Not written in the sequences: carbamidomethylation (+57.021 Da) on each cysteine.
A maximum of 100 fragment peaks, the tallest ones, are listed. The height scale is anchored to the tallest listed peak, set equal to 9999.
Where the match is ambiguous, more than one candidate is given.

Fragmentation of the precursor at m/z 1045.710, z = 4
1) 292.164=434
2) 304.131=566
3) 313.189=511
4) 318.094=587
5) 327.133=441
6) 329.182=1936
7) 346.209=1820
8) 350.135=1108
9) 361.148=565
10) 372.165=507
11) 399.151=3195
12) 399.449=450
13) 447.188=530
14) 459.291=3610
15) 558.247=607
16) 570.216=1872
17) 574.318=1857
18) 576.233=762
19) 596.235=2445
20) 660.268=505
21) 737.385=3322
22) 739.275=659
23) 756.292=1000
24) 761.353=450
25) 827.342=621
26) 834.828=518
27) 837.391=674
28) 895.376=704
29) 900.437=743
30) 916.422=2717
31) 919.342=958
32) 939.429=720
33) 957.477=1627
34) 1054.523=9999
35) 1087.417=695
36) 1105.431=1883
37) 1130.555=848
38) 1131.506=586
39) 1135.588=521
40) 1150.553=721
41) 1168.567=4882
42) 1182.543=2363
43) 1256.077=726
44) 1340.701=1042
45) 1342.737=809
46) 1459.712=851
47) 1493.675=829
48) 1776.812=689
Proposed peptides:
1. ADYPEGDGNWANYNTFGSAEAATSDDYKNPGYYDIQAK isolated at M+1 (very likely)
Mods: none | Elemental formula: C184H252N46O67 | Calculated mass: 4177.7726 Da | Matched intensity: 79% | Cleavages seen: 18 of 37 | Precursor neutral mass: 4178.811 Da (M+1 peak)
Matched peaks: 292.164 (int(YK)), 313.189 (int(IQA)), 318.094 (int(SDD)), 327.133 (int(YY)), 329.182 (y3-NH3), 346.209 (y3), 350.135 (b3), 372.165 (int(NWA)), 399.151 (int(PEGD)), 447.188 (b4), 459.291 (y4), 570.216 (int(PEGDGN)), 574.318 (y5), 576.233 (b5), 596.235 (int(PGYYD)), 737.385 (y6), 900.437 (y7), 919.342 (b9), 939.429 (y16(2+)), 957.477 (y8), 1054.523 (y9), 1087.417 (b10-H2O), 1105.431 (b10), 1150.553 (y10-H2O), 1168.567 (y10), 1182.543 (y22(2+)), 1256.077 (y23(2+)), 1459.712 (y12), 1493.675 (y27-NH3(2+)), 1776.812 (y15)

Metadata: Sample from Homo sapiens. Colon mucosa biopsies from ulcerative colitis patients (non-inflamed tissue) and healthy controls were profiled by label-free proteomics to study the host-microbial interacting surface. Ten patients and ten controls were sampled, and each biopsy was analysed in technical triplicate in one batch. Recorded for this sample: material: colon mucosa biopsy (sigmoid); clinical group: ulcerative colitis (non-inflamed tissue); method: nanoLC C18, Q Exactive Plus, positive DDA, label-free. Proteolysis was carried out with trypsin. Ions fragmented via HCD.